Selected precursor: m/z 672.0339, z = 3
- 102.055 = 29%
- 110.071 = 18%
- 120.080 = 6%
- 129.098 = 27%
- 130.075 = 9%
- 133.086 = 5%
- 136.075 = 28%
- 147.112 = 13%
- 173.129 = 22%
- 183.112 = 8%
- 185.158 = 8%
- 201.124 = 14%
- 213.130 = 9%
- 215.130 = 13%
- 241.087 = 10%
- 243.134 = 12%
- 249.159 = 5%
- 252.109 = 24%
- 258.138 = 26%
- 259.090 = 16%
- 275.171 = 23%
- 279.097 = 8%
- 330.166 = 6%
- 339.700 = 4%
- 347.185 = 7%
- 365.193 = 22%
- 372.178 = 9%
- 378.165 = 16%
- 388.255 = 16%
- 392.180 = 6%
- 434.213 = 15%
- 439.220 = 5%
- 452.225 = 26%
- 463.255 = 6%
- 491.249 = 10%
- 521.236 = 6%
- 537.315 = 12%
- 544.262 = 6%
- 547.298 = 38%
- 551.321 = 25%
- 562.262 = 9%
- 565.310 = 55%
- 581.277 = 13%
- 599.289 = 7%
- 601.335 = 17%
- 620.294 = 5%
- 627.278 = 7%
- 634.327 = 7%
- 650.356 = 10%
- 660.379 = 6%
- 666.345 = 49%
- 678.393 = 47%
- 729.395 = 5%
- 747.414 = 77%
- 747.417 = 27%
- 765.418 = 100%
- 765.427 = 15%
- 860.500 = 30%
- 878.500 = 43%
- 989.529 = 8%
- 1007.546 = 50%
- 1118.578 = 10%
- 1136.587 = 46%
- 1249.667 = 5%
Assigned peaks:
| m/z | ion |
|---|---|
| 102.055 | immonium E |
| 110.071 | immonium H |
| 136.075 | immonium Y |
| 147.112 | y1 |
| 173.129 | int IS-CO |
| 183.112 | int IS-H2O |
| 201.124 | int IS |
| 243.134 | int IE |
| 252.109 | b2 |
| 275.171 | y2 |
| 279.097 | int DY |
| 330.166 | int SIE |
| 339.700 | b6 2+ |
| 347.185 | b3-H2O |
| 365.193 | b3 |
| 372.178 | int IEE |
| 378.165 | int VDY |
| 388.255 | y3 |
| 392.180 | int DYI |
| 434.213 | b4-H2O |
| 452.225 | b4 |
| 491.249 | int LVDY |
| 537.315 | a5 |
| 547.298 | b5-H2O |
| 551.321 | y4 |
| 565.310 | b5 |
| 660.379 | b6-H2O |
| 666.345 | y5 |
| 678.393 | b6 |
| 747.414 | b7-H2O |
| 765.418 | y6 |
| 765.427 | b7 |
| 860.500 | b8-H2O |
| 878.500 | b8 |
| 989.529 | b9-H2O |
| 1007.546 | b9 |
| 1118.578 | b10-H2O |
| 1136.587 | b10 |
| 1249.667 | b11 |
Leading candidate: HNISIISIEELVDYIQK
Confidence: 0.99
Other contenders: none
Modifications: none
Formula: C91H148N22O29
Monoisotopic mass: 2013.0783 Da
Explained intensity: 78%
Backbone bonds with an ion: 15 of 16
Neutral mass: 2013.080 Da

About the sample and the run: Protease: trypsin.